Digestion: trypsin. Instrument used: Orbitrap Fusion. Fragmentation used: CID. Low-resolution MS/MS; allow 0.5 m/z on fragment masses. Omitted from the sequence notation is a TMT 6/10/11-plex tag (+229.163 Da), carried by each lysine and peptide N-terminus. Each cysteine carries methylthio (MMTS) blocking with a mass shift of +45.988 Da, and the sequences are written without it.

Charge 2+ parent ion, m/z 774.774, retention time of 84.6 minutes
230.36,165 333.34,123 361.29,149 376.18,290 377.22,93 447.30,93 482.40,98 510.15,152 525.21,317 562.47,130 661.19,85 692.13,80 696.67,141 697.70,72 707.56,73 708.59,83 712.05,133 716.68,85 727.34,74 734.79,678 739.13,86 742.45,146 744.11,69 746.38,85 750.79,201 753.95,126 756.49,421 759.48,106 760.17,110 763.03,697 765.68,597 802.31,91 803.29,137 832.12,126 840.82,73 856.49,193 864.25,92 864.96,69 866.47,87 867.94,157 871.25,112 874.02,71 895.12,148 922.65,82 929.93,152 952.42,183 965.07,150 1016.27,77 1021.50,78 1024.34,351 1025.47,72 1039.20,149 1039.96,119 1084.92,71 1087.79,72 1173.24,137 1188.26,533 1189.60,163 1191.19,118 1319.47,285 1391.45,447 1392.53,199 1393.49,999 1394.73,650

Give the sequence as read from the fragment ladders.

Precursor m/z 774.774, charge 2+, neutral mass 1547.533 Da.

y fragments, read from the C-terminus, starting with one water and one proton (19.018):
y1 376.18: +357.16 = K(+229.16)
y2 525.21: +149.03 = C(+45.99)
y4 803.29: +278.08 = a gap that fits C(+45.99) + E, or D + Y, or F + M, or M + M(+15.99) (order open)
y5 952.42: +149.13 = C(+45.99)
y6 1039.20: +86.78 = S
y7 1188.26: +149.06 = C(+45.99)
MH+ exceeds the last y ion by 360.28, corresponding to M with the terminal +229.16

b series, read from the N-terminus, starting from a proton (1.007):
b1 361.29: +360.28 = M with the terminal +229.16
b2 510.15: +148.86 = C(+45.99)
b 895.12: +384.97 = a gap (residues unknown)
b 1024.34: +129.22 = E
b 1173.24: +148.90 = C(+45.99)
Step from the last b ion to MH+ less water: 357.29 = K(+229.16)

Joining the ladders at b 895.12 and y 803.29: 148.86 = C(+45.99)

The matching sequence is MCSCCECK, which has a calculated mass of 1547.534 Da.

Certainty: confident
Peak labels: 333.34 [a1], 361.29 [b1], 376.18 [y1], 377.22 [y1 isotope], 510.15 [b2], 525.21 [y2], 765.68 [precursor-18^2+], 803.29 [y4], 895.12 [b5], 952.42 [y5], 1021.50 [y6-18], 1024.34 [b6], 1025.47 [b6 isotope], 1039.20 [y6], 1173.24 [b7], 1188.26 [y7]